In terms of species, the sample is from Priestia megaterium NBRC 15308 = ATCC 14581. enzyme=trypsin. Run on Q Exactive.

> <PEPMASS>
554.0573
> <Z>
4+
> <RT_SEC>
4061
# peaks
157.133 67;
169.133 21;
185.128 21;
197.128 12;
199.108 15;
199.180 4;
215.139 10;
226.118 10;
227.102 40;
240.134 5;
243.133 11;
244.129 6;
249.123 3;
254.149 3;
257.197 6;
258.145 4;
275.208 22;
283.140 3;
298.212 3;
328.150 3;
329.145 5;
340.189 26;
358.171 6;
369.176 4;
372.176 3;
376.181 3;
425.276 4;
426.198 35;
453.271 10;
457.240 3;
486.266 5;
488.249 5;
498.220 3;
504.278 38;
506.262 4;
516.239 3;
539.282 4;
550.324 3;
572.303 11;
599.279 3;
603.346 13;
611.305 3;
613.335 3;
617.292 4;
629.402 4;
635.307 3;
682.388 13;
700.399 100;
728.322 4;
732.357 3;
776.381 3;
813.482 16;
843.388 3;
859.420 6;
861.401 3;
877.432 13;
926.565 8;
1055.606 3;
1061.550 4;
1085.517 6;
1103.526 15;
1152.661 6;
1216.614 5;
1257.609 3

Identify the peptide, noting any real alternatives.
{"AILEEKEFTPEILPVGGDKK": "99%"}

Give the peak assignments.
y7+ (700.399) | a2+ (157.133) | int. PE (227.102) | y5+ (504.278) | int. PVGGD (426.198) | int. PEI (340.189) | y2+ (275.208) | b2+ (185.128) | int. PV-CO (169.133) | y8+ (813.482) | int. TP (199.108) | y6+ (603.346) | y7-H2O+ (682.388) | int. PV (197.128) | int. LE (243.133) | int. PEIL (453.271) | int. LE-CO (215.139) | y9+ (926.565) | int. GGDK (358.171) | y2-H2O+ (257.197) | y5-NH3++ (244.129) | y11+ (1152.661) | int. VGGD (329.145) | int. EK-H2O (240.134) | y5-H2O+ (486.266) | int. KEFT (506.262) | int. EK (258.145) | b9+ (1061.550) | int. PEILP (550.324) | int. LEE (372.176) | int. PVG (254.149) | b3+ (298.212) | y10+ (1055.606) | int. TPE (328.150) | int. FT (249.123)

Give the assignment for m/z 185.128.
m/z 185.128 is due to b2+, that is, the first 2 residues (AI), charge 1+.